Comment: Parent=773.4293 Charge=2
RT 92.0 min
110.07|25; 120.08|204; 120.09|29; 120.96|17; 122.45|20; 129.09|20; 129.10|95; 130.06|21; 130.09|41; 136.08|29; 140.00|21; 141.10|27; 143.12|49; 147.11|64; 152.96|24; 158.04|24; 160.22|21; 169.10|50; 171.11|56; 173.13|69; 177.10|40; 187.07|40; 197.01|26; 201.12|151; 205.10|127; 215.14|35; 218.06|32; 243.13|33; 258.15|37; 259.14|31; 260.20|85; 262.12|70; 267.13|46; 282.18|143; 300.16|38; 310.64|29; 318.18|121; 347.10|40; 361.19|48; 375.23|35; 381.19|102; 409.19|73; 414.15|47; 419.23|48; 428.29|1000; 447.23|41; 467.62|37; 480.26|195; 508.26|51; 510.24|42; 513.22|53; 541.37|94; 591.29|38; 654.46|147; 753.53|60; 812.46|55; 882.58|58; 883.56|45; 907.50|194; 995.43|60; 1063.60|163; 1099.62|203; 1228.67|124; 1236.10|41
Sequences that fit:
  FGLEGC(cam)EVLIPALK, probability 99%
Modified residues: carbamidomethylation on C6 | Molecular formula: C71H116N16O20S | Monoisotopic mass: 1544.8273 Da | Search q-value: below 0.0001 | Residues the ladder does not order: F1-G2, G5-C6, P11-A12
Ions assigned: y(1) +K (147.11), y(2) +L (260.20), y(4) +PA (428.29), y(5) +I (541.37), y(6) +L (654.46), y(7) +V (753.53), y(8) +E (882.58), y(10) +GC(cam) (1099.62), y(11) +E (1228.67), b(2) +FG (205.10), b(3) +L (318.18), b(4) +E (447.23), y(1)-18 (129.10), y(1)-17 (130.09), a(2) (177.10), a(4) (419.23), PA-28 internal (141.10), GL-28 internal (143.12), PA internal (169.10), GL internal (171.11), EG internal (187.07), LE-28 internal (215.14), GC(cam) internal (218.06), LE internal (243.13), IPA internal (282.18), GLE internal (300.16), EGC(cam) internal (347.10), imm. F (120.08)

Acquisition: The sample derives from Mus musculus. Sample details: material: brain tryptic digest; dose: 100 ng peptide injected. Enzyme: trypsin. Mass spectrometer: Q Exactive. Fragmentation method: HCD.